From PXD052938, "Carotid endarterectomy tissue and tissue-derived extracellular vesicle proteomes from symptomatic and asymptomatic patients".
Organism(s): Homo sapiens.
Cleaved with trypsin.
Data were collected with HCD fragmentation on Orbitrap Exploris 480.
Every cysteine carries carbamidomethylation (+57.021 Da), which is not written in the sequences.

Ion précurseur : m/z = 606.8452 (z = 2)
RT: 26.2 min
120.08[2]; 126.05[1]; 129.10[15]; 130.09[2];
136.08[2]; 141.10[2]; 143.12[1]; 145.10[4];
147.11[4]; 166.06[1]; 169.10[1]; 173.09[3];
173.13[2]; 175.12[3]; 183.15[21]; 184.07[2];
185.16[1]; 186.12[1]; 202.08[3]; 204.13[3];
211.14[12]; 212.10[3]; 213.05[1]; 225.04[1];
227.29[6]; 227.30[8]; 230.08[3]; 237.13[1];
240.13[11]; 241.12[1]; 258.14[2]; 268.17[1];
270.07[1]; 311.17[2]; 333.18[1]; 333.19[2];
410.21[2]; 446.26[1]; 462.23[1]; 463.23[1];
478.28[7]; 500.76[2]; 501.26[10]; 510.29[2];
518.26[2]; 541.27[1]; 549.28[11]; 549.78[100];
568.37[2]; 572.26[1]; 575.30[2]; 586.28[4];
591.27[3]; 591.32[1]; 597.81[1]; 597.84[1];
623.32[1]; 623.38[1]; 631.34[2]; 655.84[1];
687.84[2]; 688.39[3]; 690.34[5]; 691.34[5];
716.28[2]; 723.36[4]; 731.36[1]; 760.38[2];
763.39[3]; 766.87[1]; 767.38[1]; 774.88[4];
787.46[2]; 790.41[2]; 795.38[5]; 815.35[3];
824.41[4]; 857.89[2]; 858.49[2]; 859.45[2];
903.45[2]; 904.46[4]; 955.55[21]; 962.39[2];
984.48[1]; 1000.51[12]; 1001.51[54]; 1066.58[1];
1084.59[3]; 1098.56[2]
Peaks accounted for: 147.11 -> y(1) | 204.13 -> y(2) | 333.18 -> y(3) | 446.26 -> y(4) | 575.30 -> y(5) | 688.39 -> y(6) | 787.46 -> y(7) | 858.49 -> y(8) | 955.55 -> y(9) | 478.28 -> y(9)^2 | 1084.59 -> y(10) | 258.14 -> b(2) | 1066.58 -> b(10) | 129.10 -> y(1)-18 | 130.09 -> y(1)-17 | 186.12 -> y(2)-18 | 240.13 -> b(2)-18 | 241.12 -> b(2)-17 | 597.84 -> prec-18^2
Likeliest peptide: KEPAVLELEGK (0.90)
Modifications: none; Mass error: -0.3 ppm; Intensity explained: 18%; Cleavages seen: 10 of 10; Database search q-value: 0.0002; Protein match: Adenylyl cyclase-associated protein 1 (CAP1, Q01518); Position in protein: 317-327; Protein's organism: Homo sapiens; Neutral mass: 1211.676 Da; Residues whose order the peaks leave open: none
Looks chimeric with: LPPNVVEESAR (2+, m/z 605.83): 175.12 -> y(1) | 211.14 -> b(2) | 333.19 -> y(3) | 462.23 -> y(4) | 591.27 -> y(5) | 690.34 -> y(6) | 903.45 -> y(8) | 1000.51 -> y(9)